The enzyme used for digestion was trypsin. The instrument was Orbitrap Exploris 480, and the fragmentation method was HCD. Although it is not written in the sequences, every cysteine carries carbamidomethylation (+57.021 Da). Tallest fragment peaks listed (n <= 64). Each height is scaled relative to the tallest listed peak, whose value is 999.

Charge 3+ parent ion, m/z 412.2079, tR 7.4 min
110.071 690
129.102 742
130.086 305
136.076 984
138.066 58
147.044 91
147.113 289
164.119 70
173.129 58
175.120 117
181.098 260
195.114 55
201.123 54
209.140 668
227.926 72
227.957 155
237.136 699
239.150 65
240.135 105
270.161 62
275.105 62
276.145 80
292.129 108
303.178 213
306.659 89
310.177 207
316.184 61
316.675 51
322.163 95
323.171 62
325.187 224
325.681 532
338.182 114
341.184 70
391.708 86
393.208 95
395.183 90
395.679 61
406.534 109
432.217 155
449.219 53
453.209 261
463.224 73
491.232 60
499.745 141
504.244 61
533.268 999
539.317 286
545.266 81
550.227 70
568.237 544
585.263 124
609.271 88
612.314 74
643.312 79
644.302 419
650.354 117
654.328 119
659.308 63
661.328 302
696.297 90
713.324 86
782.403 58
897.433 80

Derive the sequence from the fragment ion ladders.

The neutral mass is 1233.602 Da for the 3+ precursor at m/z 412.2079.

Starting from water plus a proton (19.018), the y series reads from the C-terminus:
y1 147.113: +128.095 = K
y2 310.177: +163.064 = Y
y4 539.317: +229.140 = possibly K + T
y6 782.403: +243.086 = possibly D + Q, or E + N, or G + W
y7 897.433: +115.030 = D
MH+ - last y ion: 337.18 = a gap that this step does not resolve

b series | from N-terminus | start H+ (1.007):
b2 237.136: +236.129 = possibly H + V
b3 338.182: +101.046 = T
b4 453.209: +115.027 = D
b5 568.237: +115.028 = D
b6 696.297: +128.060 = Q

Reading, N- to C-terminus: <gap 236.129>TDDQ<gap 229.140>YK (unresolved stretches are given as masses).

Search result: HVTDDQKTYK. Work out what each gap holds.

Gap 236.129 -> HV (236.127)
Gap 229.140 -> KT (229.143)
The peptide's calculated mass is 1233.599 Da.

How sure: 99%
Fragment assignments: 147.113 is y1 | 310.177 is y2 | 539.317 is y4 | 270.161 is y4^2+ | 782.403 is y6 | 391.708 is y6^2+ | 897.433 is y7 | 449.219 is y7^2+ | 499.745 is y8^2+ | 237.136 is b2 | 338.182 is b3 | 453.209 is b4 | 568.237 is b5 | 696.297 is b6 | 463.224 is b8^2+ | 129.102 is y1-H2O | 130.086 is y1-NH3 | 393.208 is y3-H2O | 650.354 is y5-NH3 | 325.187 is y5-H2O^2+ | 325.681 is y5-NH3^2+ | 491.232 is y8-NH3^2+ | 550.227 is b5-H2O | 209.140 is a2 | 406.534 is parent-NH3^3+ | 173.129 is int VT-CO | 201.123 is int VT | 110.071 is imm(H) | 136.076 is imm(Y)